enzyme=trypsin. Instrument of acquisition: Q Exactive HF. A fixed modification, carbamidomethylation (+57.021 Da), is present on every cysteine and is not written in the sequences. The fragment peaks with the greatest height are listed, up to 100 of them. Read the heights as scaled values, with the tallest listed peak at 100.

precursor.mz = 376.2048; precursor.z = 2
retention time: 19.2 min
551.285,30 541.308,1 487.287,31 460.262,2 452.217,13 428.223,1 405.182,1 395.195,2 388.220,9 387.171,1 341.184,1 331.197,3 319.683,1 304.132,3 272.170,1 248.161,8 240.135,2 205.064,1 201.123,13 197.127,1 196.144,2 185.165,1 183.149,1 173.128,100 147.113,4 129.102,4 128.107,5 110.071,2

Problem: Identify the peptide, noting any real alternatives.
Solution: SIVGM(ox)TK
Reliability: firm, 99%

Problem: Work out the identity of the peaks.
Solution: y1 at 147.11 | y2 at 248.16 | y3 at 395.20 | y4 at 452.22 | y5 at 551.29 | b2 at 201.12 | y1-H2O at 129.10 | y3-CH4SO at 331.20 | y4-CH4SO at 388.22 | y5-CH4SO at 487.29 | a2 at 173.13 | int GM(ox) at 205.06 | int VGM(ox) at 304.13 | int VGM(ox)T at 405.18